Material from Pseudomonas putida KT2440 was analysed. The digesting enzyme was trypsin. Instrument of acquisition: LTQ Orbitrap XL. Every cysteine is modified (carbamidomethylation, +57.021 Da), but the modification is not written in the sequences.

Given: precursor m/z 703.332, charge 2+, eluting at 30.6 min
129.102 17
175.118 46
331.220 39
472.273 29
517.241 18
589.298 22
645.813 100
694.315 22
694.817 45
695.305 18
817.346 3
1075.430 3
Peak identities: y1 +R (175.118), y2 +R (331.220), y4 +EE (589.298), y8²⁺ (517.241), y10²⁺ +KE (645.813), b7 (817.346), b9 +EE (1075.430), parent-H2O²⁺ (694.315), parent-NH3²⁺ (694.817)
Peptide: DKEISEDEERR
Estimated confidence: near certain, 99%
Formula: C55H92N18O25
Matched intensity: 82%
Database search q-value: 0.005
Protein match: Ribosome-recycling factor (frr, Q88MH7)
Taxon: Pseudomonas putida
Precursor neutral mass: 1404.649 Da
Residues whose order the peaks leave open: K2-E3, I4-D7